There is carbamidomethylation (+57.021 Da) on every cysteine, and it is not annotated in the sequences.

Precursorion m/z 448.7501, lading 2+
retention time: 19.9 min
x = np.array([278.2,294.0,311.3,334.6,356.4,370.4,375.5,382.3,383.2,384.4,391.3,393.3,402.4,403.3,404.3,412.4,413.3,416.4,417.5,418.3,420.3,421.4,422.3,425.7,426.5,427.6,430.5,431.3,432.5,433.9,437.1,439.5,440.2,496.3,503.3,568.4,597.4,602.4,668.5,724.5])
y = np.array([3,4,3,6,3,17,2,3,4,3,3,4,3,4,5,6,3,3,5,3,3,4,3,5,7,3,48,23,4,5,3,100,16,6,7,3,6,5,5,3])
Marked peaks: 311.3 y3, 382.3 y4, 383.2 b4-H2O, 439.5 precursor-H2O(2+), 496.3 y5, 597.4 y6, 668.5 y7, 724.5 b8-H2O
Possible peptides:
- EVATNAGVK(+8.01) (0.99)
Mods: a heavy SILAC label on K9
Calculated mass: 895.4854 Da
Precursor mass error: +0.2 ppm
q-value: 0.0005
Neutral mass: 895.486 Da
Order not fixed by the main ion series: E1-V2, G7-K9

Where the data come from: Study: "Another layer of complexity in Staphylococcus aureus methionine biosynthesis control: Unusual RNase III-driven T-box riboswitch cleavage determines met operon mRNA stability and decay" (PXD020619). Species of origin: Staphylococcus aureus subsp. aureus str. Newman. Protein digestion was performed with trypsin. Fragmentation was done with CID. Fragment m/z values are accurate only to about 0.5.